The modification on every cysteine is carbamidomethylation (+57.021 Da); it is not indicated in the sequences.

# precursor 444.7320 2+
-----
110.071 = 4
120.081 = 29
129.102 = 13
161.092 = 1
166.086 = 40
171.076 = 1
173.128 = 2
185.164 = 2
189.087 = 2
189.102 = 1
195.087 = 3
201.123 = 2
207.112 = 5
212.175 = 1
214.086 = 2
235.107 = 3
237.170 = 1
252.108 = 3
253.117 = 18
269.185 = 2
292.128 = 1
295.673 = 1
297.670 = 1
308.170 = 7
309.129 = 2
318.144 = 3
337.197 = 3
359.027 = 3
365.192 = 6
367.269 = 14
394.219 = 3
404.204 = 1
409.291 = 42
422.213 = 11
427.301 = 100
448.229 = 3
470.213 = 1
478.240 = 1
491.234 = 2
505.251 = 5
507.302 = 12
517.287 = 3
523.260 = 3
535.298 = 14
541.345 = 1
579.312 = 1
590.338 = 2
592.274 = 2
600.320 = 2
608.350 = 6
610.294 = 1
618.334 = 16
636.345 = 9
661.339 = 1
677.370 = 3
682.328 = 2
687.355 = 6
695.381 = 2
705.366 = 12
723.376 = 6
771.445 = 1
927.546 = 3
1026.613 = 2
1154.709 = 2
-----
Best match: LGHGGLTSF
Match confidence: high, 99%
Mass error: -0.8 ppm
Share of listed intensity explained: 45%
Bond coverage: 6 of 8
From protein: DnaJ homolog subfamily B member 6 (DNAJB6, O75190)
Location: 167-175
Measured neutral mass: 887.449 Da
Interpreted peaks:
-----
110.071 = 4 [H immonium]
120.081 = 29 [F immonium]
129.102 = 13 [unknown]
161.092 = 1 [unknown]
166.086 = 40 [y1]
171.076 = 1 [unknown]
173.128 = 2 [unknown]
185.164 = 2 [unknown]
189.087 = 2 [unknown]
189.102 = 1 [unknown]
195.087 = 3 [unknown]
201.123 = 2 [unknown]
207.112 = 5 [unknown]
212.175 = 1 [unknown]
214.086 = 2 [unknown]
235.107 = 3 [y2-H2O]
237.170 = 1 [unknown]
252.108 = 3 [GHG internal]
253.117 = 18 [y2]
269.185 = 2 [unknown]
292.128 = 1 [unknown]
295.673 = 1 [unknown]
297.670 = 1 [unknown]
308.170 = 7 [b3]
309.129 = 2 [GHGG internal]
318.144 = 3 [unknown]
337.197 = 3 [a4]
359.027 = 3 [unknown]
365.192 = 6 [b4]
367.269 = 14 [unknown]
394.219 = 3 [a5]
404.204 = 1 [b5-H2O]
409.291 = 42 [unknown]
422.213 = 11 [b5]
427.301 = 100 [unknown]
448.229 = 3 [unknown]
470.213 = 1 [unknown]
478.240 = 1 [unknown]
491.234 = 2 [unknown]
505.251 = 5 [unknown]
507.302 = 12 [a6]
517.287 = 3 [b6-H2O]
523.260 = 3 [unknown]
535.298 = 14 [b6]
541.345 = 1 [unknown]
579.312 = 1 [unknown]
590.338 = 2 [unknown]
592.274 = 2 [unknown]
600.320 = 2 [unknown]
608.350 = 6 [a7]
610.294 = 1 [unknown]
618.334 = 16 [b7-H2O]
636.345 = 9 [b7]
661.339 = 1 [unknown]
677.370 = 3 [unknown]
682.328 = 2 [unknown]
687.355 = 6 [unknown]
695.381 = 2 [a8]
705.366 = 12 [b8-H2O]
723.376 = 6 [b8]
771.445 = 1 [unknown]
927.546 = 3 [unknown]
1026.613 = 2 [unknown]
1154.709 = 2 [unknown]
-----

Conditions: No protease digestion was performed before the peptides were measured. Note that the instrument was Orbitrap Fusion Lumos.